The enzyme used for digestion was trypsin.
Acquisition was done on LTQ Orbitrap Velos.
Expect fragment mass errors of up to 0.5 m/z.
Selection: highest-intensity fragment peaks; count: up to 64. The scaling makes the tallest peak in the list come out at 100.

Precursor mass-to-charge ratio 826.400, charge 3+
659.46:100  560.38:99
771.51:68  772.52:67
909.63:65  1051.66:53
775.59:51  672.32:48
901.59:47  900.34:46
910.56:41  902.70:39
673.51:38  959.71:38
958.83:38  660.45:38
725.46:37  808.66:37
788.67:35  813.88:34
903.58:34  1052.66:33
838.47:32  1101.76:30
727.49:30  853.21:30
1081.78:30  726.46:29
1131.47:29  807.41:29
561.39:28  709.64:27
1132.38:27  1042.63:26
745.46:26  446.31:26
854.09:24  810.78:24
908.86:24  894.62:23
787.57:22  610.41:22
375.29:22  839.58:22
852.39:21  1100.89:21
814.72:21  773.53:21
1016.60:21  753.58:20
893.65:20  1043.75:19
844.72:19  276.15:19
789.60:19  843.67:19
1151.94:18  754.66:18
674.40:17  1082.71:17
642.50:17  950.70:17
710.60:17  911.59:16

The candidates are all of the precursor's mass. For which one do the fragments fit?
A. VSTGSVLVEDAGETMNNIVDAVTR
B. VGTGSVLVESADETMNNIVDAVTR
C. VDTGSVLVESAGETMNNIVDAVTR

C fits best.

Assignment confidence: 90%
Interpreted peaks: 276.15 = y2+; 375.29 = y3+; 446.31 = y4+; 1081.78 = y21++; 672.32 = b7+; 771.51 = b8+; 853.21 = b17++; 909.63 = b18++; 958.83 = b19++; 1016.60 = b20++; 1101.76 = b22++; 1151.94 = b23++; 894.62 = y17-H2O++; 900.34 = b9+ or b18-H2O++